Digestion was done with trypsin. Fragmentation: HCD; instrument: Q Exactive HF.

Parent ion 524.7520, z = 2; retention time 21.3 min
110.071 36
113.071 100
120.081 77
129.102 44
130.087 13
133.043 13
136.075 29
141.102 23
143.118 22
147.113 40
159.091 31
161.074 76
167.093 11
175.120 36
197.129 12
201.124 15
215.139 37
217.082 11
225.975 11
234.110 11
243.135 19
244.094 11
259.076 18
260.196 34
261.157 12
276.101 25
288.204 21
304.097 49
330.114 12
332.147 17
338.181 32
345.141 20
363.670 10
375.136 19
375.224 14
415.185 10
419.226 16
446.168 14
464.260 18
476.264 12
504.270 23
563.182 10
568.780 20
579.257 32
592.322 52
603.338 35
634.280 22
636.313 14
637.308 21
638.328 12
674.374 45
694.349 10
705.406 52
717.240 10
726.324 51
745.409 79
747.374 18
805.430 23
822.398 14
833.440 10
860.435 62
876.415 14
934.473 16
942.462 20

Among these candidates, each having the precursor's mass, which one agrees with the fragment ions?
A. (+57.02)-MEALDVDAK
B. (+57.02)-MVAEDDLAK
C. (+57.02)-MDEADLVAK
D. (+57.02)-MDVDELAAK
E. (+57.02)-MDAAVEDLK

E, peptide (+57.02)-MDAAVEDLK.

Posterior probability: 0.90
Annotated peaks: y1-H2O at 129.102, y1-NH3 at 130.087, y1 at 147.113, a1 at 161.074, y2 at 260.196, a2 at 276.101, b2 at 304.097, b3 at 375.136, y3 at 375.224, internal-AVED at 415.185, b4 at 446.168, y4 at 504.270, y5 at 603.338, y6 at 674.374, y7 at 745.409, y8 at 860.435